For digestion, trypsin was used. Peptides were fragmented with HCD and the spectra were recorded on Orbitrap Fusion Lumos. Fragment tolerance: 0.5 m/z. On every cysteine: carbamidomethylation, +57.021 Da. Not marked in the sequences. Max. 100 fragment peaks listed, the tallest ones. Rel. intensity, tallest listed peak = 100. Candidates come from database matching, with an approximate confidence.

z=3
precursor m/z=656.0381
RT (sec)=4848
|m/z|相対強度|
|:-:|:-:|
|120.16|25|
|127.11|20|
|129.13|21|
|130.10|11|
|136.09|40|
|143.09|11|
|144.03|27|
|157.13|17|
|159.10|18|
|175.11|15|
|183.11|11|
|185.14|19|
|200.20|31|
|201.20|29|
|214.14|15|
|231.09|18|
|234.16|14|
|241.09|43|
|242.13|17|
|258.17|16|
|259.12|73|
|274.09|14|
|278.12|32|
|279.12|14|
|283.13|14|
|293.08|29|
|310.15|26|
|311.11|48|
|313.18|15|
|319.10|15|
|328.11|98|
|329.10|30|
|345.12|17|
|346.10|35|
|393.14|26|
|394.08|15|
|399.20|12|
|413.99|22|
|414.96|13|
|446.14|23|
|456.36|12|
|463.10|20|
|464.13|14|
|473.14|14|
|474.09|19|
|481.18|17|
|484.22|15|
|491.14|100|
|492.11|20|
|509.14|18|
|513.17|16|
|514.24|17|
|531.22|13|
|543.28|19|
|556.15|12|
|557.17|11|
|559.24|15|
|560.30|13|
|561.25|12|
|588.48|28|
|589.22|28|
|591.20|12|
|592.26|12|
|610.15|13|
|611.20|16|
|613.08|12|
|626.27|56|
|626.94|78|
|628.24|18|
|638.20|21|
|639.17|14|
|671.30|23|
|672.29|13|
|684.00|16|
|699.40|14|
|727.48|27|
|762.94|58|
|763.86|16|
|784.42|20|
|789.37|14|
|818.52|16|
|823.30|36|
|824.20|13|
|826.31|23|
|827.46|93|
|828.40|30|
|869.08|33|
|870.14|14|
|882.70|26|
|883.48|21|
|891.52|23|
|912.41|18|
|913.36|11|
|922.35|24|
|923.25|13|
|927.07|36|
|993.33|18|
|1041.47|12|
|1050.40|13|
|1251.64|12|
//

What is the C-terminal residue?
It is arginine (R).

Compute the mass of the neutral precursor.
M = (m/z − 1.00728) × 3 = 1965.092 Da.

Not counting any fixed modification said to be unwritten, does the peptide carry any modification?
No.

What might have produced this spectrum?
IAQEASDPLEKLQAALLR
Match confidence: 99%

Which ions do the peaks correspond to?
m/z 175.11: y1 +R
m/z 543.28: y5
m/z 671.30: y6 +Q
m/z 784.42: y7 +L
m/z 912.41: y8 +K
m/z 1251.64: y11 +PLE
m/z 626.27: y11++
m/z 684.00: y12++ +D
m/z 727.48: y13++ +S
m/z 762.94: y14++ +A
m/z 827.46: y15++ +E
m/z 891.52: y16++ +Q
m/z 927.07: y17++ +A
m/z 185.14: b2 +IA
m/z 313.18: b3 +Q
m/z 513.17: b5 +EA
m/z 672.29: y6 isotope
m/z 913.36: y8 isotope

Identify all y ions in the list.
y1, y5, y6, y7, y8, y11, y12, y13, y14, y15, y16 and y17.

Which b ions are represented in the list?
b2, b3 and b5.